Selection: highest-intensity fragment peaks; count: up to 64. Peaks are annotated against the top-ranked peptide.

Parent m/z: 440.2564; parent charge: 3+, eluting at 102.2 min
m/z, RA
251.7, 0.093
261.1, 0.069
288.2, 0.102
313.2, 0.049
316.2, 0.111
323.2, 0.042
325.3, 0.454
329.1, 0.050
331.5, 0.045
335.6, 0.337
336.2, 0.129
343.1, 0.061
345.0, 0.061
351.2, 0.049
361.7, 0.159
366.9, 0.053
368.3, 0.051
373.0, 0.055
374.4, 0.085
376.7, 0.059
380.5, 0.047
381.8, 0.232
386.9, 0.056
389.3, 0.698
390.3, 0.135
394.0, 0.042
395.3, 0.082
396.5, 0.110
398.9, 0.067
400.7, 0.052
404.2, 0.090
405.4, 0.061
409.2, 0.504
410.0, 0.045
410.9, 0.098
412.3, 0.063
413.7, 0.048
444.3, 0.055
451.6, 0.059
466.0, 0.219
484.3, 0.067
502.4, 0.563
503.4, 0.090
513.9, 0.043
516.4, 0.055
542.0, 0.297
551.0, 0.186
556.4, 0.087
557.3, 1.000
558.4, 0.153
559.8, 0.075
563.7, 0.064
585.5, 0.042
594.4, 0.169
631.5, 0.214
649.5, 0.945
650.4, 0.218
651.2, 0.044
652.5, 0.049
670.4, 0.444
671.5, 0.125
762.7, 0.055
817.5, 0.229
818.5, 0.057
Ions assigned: 251.7 [y4++], 288.2 [y2], 316.2 [b3], 325.3 [y5++], 335.6 [b6++], 381.8 [y6++], 389.3 [y3], 390.3 [y3 M+1], 409.2 [b7++], 444.3 [b4], 466.0 [b8++], 502.4 [y4], 503.4 [y4 M+1], 516.4 [b9++], 542.0 [y9-H2O++], 551.0 [y9++], 557.3 [b5], 558.4 [b5 M+1], 594.4 [y10++], 649.5 [y5], 650.4 [y5 M+1], 670.4 [b6], 671.5 [b6 M+1], 762.7 [y6], 817.5 [b7], 818.5 [b7 M+1]
Peptide call: MSPQILFLTLR (near certain)
PTMs: none
Chemical formula: C61H103N15O15S
Error: -0.4 ppm
Share of listed intensity explained: 74%
Backbone bonds with an ion: 9 of 10
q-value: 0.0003
Source protein: Surface lipoprotein (p65, Q5ZZN0)
Order not fixed by the main ion series: L10-R11

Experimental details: The study's record names Mesomycoplasma hyopneumoniae 232 and Mycoplasma feriruminatoris. The sample: strain: 232; material: cells; medium: Hayflick medium without glucose with 0.5% sodium pyruvate; time: 48 h growth. Digestion was done with trypsin. Mass spectrometer: LTQ Orbitrap Velos. Fragmentation method: CID. Fragment tolerance: 0.5 m/z.